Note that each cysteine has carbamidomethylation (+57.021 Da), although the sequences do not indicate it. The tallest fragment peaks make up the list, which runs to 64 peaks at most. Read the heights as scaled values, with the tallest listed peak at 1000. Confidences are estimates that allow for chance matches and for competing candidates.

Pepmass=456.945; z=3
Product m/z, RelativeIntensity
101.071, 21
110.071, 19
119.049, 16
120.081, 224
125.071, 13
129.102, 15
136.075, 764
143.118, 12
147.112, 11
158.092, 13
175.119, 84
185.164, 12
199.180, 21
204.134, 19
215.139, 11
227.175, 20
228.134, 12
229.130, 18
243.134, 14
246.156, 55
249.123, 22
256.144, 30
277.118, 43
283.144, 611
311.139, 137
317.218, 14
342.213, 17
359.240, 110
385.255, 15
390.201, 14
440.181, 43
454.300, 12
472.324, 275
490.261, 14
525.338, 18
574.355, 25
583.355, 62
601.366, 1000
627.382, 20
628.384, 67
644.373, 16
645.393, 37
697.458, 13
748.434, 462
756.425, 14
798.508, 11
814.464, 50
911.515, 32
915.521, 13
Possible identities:
  LLVQAAQAGSLIGK: 0.90
PTMs: none | Molecular formula: C61H109N17O18 | Precursor neutral mass: 1367.813 Da | Order not shown by the fragments: V3-Q4, A6-Q7, G9-L11
Fragment annotation:
y_7: 645.393
y_6: 574.355
imm(Q): 101.071
a_2: 199.180
b_2: 227.175
y_7-H2O: 627.382
y_2: 204.134
b_5: 525.338
y_1-H2O: 129.102
y_8-NH3: 756.425
y_3: 317.218
y_10: 915.521
b_4: 454.300
y_1: 147.112

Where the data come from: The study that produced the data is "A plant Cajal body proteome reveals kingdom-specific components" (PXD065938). Material from Nicotiana benthamiana was analysed. Recorded for this sample: material: leaf nuclear fractions and isolated Cajal bodies; extract: fluorescence-activated sorted nuclei and particles, crosslink reversed; method: label-free, Orbitrap Exploris 480, top20 HCD; pooled peak list. The protease here was trypsin. Processing: isotope clusters collapsed and converted to charge 1; other peaks left as measured.